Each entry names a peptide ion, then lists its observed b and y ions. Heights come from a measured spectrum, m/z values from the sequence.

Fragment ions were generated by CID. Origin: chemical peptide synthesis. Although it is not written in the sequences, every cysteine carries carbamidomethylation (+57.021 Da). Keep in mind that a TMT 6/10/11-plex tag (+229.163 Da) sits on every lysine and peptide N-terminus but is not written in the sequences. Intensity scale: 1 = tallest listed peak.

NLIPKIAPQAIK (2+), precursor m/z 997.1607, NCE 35
```
344.213 ... 0.150 b1+
376.276 ... 0.100 y1+
457.297 ... 0.310 b2+
489.360 ... 0.050 y2+
560.397 ... 0.040 y3+
569.392 ... 0.040 b6++
570.381 ... 0.470 b3+
604.910 ... 0.020 b7++
688.456 ... 0.010 y4+
712.474 ... 0.630 y9++
717.466 ... 0.030 b9++
752.984 ... 0.100 b10++
769.016 ... 0.090 y10++
785.508 ... 0.380 y5+
809.526 ... 0.120 b11++
825.558 ... 0.050 y11++
856.545 ... 0.240 y6+
969.629 ... 0.090 y7+
1024.692 ... 0.080 b5+
1137.776 ... 0.150 b6+
1208.813 ... 0.230 b7+
1326.887 ... 0.020 y8+
1423.940 ... 1.000 y9+
1433.924 ... 0.020 b9+
1504.962 ... 0.030 b10+
1537.024 ... 0.070 y10+
1618.046 ... 0.090 b11+
1650.108 ... 0.020 y11+
```

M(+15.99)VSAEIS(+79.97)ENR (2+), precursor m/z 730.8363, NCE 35
```
289.162 ... 0.060 y2+
377.206 ... 0.060 b1+
414.168 ... 0.010 y6++
418.204 ... 0.060 y3+
476.274 ... 0.040 b2+
542.737 ... 0.110 y9++
563.306 ... 0.040 b3+
585.203 ... 0.030 y4+
634.343 ... 0.050 b4+
698.287 ... 1.000 y5+
763.386 ... 0.150 b5+
876.470 ... 0.040 b6+
898.367 ... 0.010 y7+
985.399 ... 0.030 y8+
1084.467 ... 0.020 y9+
1172.511 ... 0.020 b8+
1286.554 ... 0.030 b9+
```

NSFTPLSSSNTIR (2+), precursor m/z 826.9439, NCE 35
```
288.203 ... 0.030 y2+
344.213 ... 0.200 b1+
389.251 ... 0.020 y3+
431.245 ... 0.220 b2+
487.767 ... 0.020 y9++
503.294 ... 0.030 y4+
578.314 ... 0.380 b3+
590.326 ... 0.040 y5+
677.358 ... 0.100 y6+
679.361 ... 0.730 b4+
764.390 ... 0.150 y7+
776.414 ... 0.010 b5+
877.474 ... 0.030 y8+
889.498 ... 0.200 b6+
974.527 ... 1.000 y9+
976.530 ... 0.250 b7+
1063.562 ... 0.050 b8+
1075.574 ... 0.340 y10+
1150.594 ... 0.050 b9+
1222.643 ... 0.200 y11+
1264.637 ... 0.050 b10+
1309.675 ... 0.220 y12+
1365.685 ... 0.070 b11+
1478.769 ... 0.110 b12+
```

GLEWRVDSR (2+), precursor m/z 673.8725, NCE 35
```
262.151 ... 0.490 y2+
377.178 ... 0.020 y3+
529.318 ... 0.140 b3+
530.780 ... 0.030 y8++
543.301 ... 0.070 b7++
586.817 ... 0.060 b8++
632.347 ... 0.010 y5+
715.398 ... 0.010 b4+
818.427 ... 0.080 y6+
871.499 ... 0.020 b5+
970.567 ... 0.020 b6+
1085.594 ... 1.000 b7+
1172.626 ... 0.040 b8+
```

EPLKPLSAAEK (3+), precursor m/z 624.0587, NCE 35
```
188.642 ... 0.010 y1++
359.213 ... 0.300 b1+
376.276 ... 0.110 y1+
456.266 ... 0.020 b2+
463.807 ... 0.520 b4++
472.784 ... 0.020 y7++
505.318 ... 0.090 y2+
512.334 ... 0.030 b5++
568.876 ... 0.240 b6++
569.350 ... 0.140 b3+
576.355 ... 0.100 y3+
612.392 ... 0.150 b7++
647.393 ... 0.170 y4+
651.413 ... 0.090 y8++
683.429 ... 0.060 b9++
707.955 ... 0.020 y9++
734.425 ... 0.190 y5+
747.950 ... 0.140 b10++
756.482 ... 1.000 y10++
847.509 ... 0.050 y6+
926.608 ... 0.050 b4+
944.561 ... 0.330 y7+
1136.744 ... 0.010 b6+
```

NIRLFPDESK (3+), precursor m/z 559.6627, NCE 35
```
307.203 ... 0.050 b3++
344.213 ... 0.010 b1+
363.745 ... 0.020 b4++
376.276 ... 0.040 y1+
402.719 ... 0.090 y5++
437.279 ... 0.080 b5++
457.297 ... 0.020 b2+
463.308 ... 0.130 y2+
476.253 ... 0.010 y6++
485.805 ... 0.010 b6++
543.319 ... 1.000 b7++
592.350 ... 0.380 y3+
607.840 ... 0.060 b8++
651.356 ... 0.020 b9++
667.388 ... 0.020 y9++
707.377 ... 0.030 y4+
804.430 ... 0.120 y5+
873.551 ... 0.020 b5+
951.498 ... 0.010 y6+
```

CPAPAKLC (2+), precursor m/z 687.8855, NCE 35
```
390.201 ... 0.590 b1+
409.244 ... 0.060 y5++
487.254 ... 0.030 b2+
493.289 ... 0.020 y7++
542.323 ... 0.450 b6++
558.291 ... 0.200 b3+
598.865 ... 0.580 b7++
649.390 ... 0.060 y3+
655.344 ... 0.020 b4+
720.428 ... 0.020 y4+
726.381 ... 0.040 b5+
817.480 ... 0.410 y5+
888.517 ... 0.040 y6+
985.570 ... 1.000 y7+
```

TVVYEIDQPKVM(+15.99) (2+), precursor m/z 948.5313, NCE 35
```
331.218 ... 0.042 b1+
430.286 ... 0.125 b2+
529.355 ... 0.208 b3+
692.418 ... 0.125 b4+
719.432 ... 0.208 y4+
783.426 ... 0.250 y11++
816.474 ... 0.417 b10++
821.461 ... 0.250 b5+
847.491 ... 0.208 y5+
866.008 ... 1.000 b11++
962.518 ... 0.083 y6+
1049.572 ... 0.625 b7+
1075.602 ... 0.083 y7+
1177.630 ... 0.250 b8+
1204.645 ... 0.042 y8+
1367.708 ... 0.083 y9+
```

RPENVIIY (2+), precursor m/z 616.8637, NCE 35
```
182.081 ... 0.020 y1+
295.165 ... 0.080 y2+
363.708 ... 0.070 b4++
386.271 ... 0.050 b1+
408.249 ... 0.020 y3+
413.243 ... 0.270 b5++
469.785 ... 0.760 b6++
483.324 ... 0.020 b2+
507.318 ... 0.010 y4+
526.327 ... 1.000 b7++
612.367 ... 0.020 b3+
726.410 ... 0.020 b4+
825.478 ... 0.110 b5+
847.456 ... 0.100 y7+
938.562 ... 0.350 b6+
1051.646 ... 0.050 b7+
```